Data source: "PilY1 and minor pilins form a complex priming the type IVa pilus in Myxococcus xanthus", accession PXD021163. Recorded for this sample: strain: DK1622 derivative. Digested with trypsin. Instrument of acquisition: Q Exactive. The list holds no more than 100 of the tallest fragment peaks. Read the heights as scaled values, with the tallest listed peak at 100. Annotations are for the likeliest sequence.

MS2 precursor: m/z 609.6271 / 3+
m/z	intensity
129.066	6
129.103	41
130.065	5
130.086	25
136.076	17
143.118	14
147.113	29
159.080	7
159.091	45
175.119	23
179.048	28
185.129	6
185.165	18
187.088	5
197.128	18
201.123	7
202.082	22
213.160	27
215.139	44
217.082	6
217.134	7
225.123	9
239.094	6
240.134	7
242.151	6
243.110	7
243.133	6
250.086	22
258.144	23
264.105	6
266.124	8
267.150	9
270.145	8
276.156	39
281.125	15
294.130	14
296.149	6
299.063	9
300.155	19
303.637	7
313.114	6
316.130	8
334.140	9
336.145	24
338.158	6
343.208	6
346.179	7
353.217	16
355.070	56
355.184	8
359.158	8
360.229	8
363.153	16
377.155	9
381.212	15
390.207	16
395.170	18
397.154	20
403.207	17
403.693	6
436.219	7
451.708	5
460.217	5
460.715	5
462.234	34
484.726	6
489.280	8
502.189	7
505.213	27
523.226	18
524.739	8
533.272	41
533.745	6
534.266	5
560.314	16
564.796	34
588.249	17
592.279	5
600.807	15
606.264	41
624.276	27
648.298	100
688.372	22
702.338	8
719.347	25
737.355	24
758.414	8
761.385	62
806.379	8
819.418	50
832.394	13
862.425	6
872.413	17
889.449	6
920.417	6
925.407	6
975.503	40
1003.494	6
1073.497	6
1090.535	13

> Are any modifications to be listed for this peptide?
None to report.

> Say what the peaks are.
y1 147.113, y2 276.156, y3 462.234, y4 533.272, y5 648.298, y6 761.385, y7 889.449, y8 1003.494, b3 395.170, b4 523.226, b5 624.276, b6 737.355, b9++ 533.745, y1-H2O 129.103, y1-NH3 130.086, y2-H2O 258.144, y7-NH3 872.413, y7-H2O++ 436.219, y9-NH3 1073.497, b3-H2O 377.155, b4-H2O 505.213, b5-H2O 606.264, b5-H2O++ 303.637, b6-H2O 719.347, b7-H2O 806.379, b7-H2O++ 403.693, b8-H2O 920.417, b8-H2O++ 460.715, b9-H2O++ 524.739, internal TL-H2O 197.128, internal LS 201.123, internal SN 202.082, internal TL 215.139, internal QL 242.151, internal NQ 243.110, internal QH 266.124, internal LDA 300.155, internal WE 316.130, imm(W) 159.091

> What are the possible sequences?
EQHQTLSNQLDAWEK (99%)

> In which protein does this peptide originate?
Peptidase M1 membrane alanine aminopeptidase domain-containing protein (MXAN_3159, Q1D7L1), residues 905 to 919.

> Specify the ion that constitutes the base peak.
At m/z 648.298: y5, corresponding to the last 5 residues (DAWEK), charge 1+.